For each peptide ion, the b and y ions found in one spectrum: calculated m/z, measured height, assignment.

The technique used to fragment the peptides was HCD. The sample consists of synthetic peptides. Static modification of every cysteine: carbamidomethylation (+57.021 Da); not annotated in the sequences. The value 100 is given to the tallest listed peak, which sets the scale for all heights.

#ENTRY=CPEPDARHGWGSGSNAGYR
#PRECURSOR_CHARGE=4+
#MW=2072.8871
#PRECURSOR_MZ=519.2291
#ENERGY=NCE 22
#m/e	height	label
233.624	9	y4²⁺
290.646	15	y5²⁺
334.162	4	y6²⁺
338.182	11	y2
387.133	5	b3
395.204	100	y3
421.849	13	b11³⁺
450.860	25	b12³⁺
466.241	53	y4
469.867	15	b13³⁺
492.568	58	y14³⁺
498.877	29	b14³⁺
510.719	53	b9²⁺
536.892	62	b15³⁺
560.571	51	b16³⁺
563.261	15	y16³⁺
580.284	35	y5
599.213	38	b5
603.759	5	b10²⁺
632.270	15	b11²⁺
638.626	5	y18³⁺
667.316	5	y6
675.786	5	b12²⁺
704.297	18	b13²⁺
724.337	13	y7
747.813	35	b14²⁺
804.834	55	b15²⁺
END

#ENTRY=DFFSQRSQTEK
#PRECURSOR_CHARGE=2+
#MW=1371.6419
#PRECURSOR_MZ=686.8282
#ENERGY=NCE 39
#m/e	height	label
147.113	82	y1
263.103	100	b2
276.155	26	y2
377.203	30	y3
410.171	18	b3
438.730	2	y7²⁺
482.246	13	y8²⁺
497.203	5	b4
505.262	4	y4
555.781	23	y9²⁺
592.294	15	y5
629.315	11	y10²⁺
748.395	17	y6
781.363	14	b6
868.395	9	b7
876.453	17	y7
963.485	85	y8
996.453	18	b8
1097.501	7	b9
1110.554	52	y9
1226.544	9	b10
END

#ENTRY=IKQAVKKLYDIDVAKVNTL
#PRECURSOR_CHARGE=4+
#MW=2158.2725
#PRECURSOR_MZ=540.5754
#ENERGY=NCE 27
#m/e	height	label
132.102	41	y1
233.150	16	y2
242.186	17	b2
323.200	1	y6²⁺
347.193	1	y3
370.245	7	b3
372.734	6	y7²⁺
396.576	14	b10³⁺
398.774	2	b7²⁺
434.271	13	b11³⁺
441.282	2	b4
446.261	2	y4
455.316	5	b8²⁺
472.613	72	b12³⁺
505.636	6	b13³⁺
529.315	1	b14³⁺
536.847	13	b9²⁺
540.650	11	y14³⁺
574.356	20	y5
594.361	42	b10²⁺
640.038	1	y17³⁺
643.051	14	b17³⁺
645.393	64	y6
650.903	25	b11²⁺
676.733	25	b18³⁺
682.737	4	y18³⁺
708.417	100	b12²⁺
744.461	22	y7
757.951	18	b13²⁺
793.469	19	b14²⁺
796.540	2	b7
857.517	4	b15²⁺
859.488	14	y8
907.051	2	b16²⁺
END

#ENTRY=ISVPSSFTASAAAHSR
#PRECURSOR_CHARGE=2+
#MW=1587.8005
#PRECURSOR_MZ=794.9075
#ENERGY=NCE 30
#m/e	height	label
175.119	1	y1
201.123	7	b2
262.151	3	y2
300.192	1	b3
399.210	3	y3
470.247	5	y4
541.284	6	y5
553.273	3	y11²⁺
596.789	2	y12²⁺
612.321	6	y6
645.315	100	y13²⁺
694.849	17	y14²⁺
699.353	14	y7
738.365	1	y15²⁺
770.390	13	y8
871.438	17	y9
1018.506	7	y10
1105.538	6	y11
1192.571	10	y12
1289.623	32	y13
END

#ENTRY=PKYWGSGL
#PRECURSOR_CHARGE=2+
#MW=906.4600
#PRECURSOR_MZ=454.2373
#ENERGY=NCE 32
#m/e	height	label
132.102	100	y1
189.123	90	y2
226.155	50	b2
276.155	8	y3
316.663	5	b5²⁺
333.177	5	y4
388.690	5	b7²⁺
389.218	41	b3
519.256	9	y5
575.298	11	b4
632.319	10	b5
719.351	19	b6
776.373	17	b7
810.414	30	y7
END

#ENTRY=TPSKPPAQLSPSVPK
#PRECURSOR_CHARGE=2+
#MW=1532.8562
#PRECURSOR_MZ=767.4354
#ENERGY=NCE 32
#m/e	height	label
147.113	9	y1
199.108	23	b2
244.166	53	y2
286.140	8	b3
414.235	23	b4
504.280	3	b10²⁺
511.287	3	b5
527.319	10	y5
560.822	33	y11²⁺
614.351	4	y6
624.869	7	y12²⁺
668.385	2	y13²⁺
716.912	3	y14²⁺
727.435	2	y7
807.436	3	b8
920.520	3	b9
1007.552	5	b10
1023.583	13	y10
1120.636	100	y11
1290.705	9	b13
1335.763	4	y13
END

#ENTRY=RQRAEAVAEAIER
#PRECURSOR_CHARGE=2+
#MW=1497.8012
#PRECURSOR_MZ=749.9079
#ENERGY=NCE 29
#m/e	height	label
175.119	71	y1
488.283	29	y4
607.828	6	y11²⁺
662.852	24	b12²⁺
671.857	100	y12²⁺
858.468	12	y8
1011.533	12	b9
1058.548	12	y10
1324.697	47	b12
1342.707	6	y12
END

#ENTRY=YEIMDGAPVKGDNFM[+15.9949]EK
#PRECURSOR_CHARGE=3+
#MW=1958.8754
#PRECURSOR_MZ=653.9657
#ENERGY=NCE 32
#m/e	height	label
147.113	6	y1
276.155	5	y2
293.113	100	b2
406.197	10	b3
423.191	5	y3
492.726	8	y8²⁺
542.261	2	y9²⁺
570.259	2	y4
590.787	40	y10²⁺
626.306	4	y11²⁺
654.816	28	y12²⁺
684.302	9	y5
712.330	31	y13²⁺
769.353	2	b14²⁺
777.850	44	y14²⁺
799.329	2	y6
834.392	47	y15²⁺
856.351	24	y7
898.913	11	y16²⁺
984.445	15	y8
1083.514	3	y9
1180.567	26	y10
1308.625	1	y12
1423.652	2	y13
END

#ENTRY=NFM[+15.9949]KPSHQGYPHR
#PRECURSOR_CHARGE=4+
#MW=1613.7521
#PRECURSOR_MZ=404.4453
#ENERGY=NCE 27
#m/e	height	label
175.119	35	y1
205.119	30	y3²⁺
312.178	21	y2
360.177	24	y9³⁺
379.191	11	y6²⁺
409.231	100	y3
447.720	16	y7²⁺
451.888	22	y11³⁺
491.236	9	y8²⁺
500.910	11	y12³⁺
539.763	64	y9²⁺
572.294	12	y4
603.810	23	y10²⁺
629.315	46	y5
677.328	4	y11²⁺
757.374	24	y6
894.433	4	y7
981.465	5	y8
END